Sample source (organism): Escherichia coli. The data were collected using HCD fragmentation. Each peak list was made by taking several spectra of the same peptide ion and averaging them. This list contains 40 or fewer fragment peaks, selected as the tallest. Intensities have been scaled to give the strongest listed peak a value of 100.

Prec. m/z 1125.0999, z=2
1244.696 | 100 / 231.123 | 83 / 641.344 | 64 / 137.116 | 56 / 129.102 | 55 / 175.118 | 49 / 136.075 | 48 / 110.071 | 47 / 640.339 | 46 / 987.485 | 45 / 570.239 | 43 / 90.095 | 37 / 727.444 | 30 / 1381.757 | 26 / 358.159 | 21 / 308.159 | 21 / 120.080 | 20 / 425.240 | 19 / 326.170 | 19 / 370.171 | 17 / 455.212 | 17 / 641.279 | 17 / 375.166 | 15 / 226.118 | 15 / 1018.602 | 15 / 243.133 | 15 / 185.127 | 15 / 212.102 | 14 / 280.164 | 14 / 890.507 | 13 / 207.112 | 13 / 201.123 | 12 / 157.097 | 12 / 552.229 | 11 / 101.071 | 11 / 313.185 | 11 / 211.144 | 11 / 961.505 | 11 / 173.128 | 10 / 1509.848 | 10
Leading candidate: E(-18.01)TLEDAVKHPEKYPQLTIR 99%
Formula: C101H161N27O31; Stretches of unproven order: E1-L3, P10-E11, P14-I18
Annotated peaks: Q immonium = 101.071 | H immonium = 110.071 | Y immonium = 136.075 | y1 = 175.118 | int PQ = 226.118 | int LE = 243.133 | b3-H2O = 308.159 | b3 = 326.170 | int LED = 358.159 | b4 = 455.212 | b5-H2O = 552.229 | b5 = 570.239 | b6 = 641.279 | y6 = 727.444 | y7 = 890.507 | b9-H2O = 987.485 | y8 = 1018.602 | y10 = 1244.696 | y11 = 1381.757 | y12 = 1509.848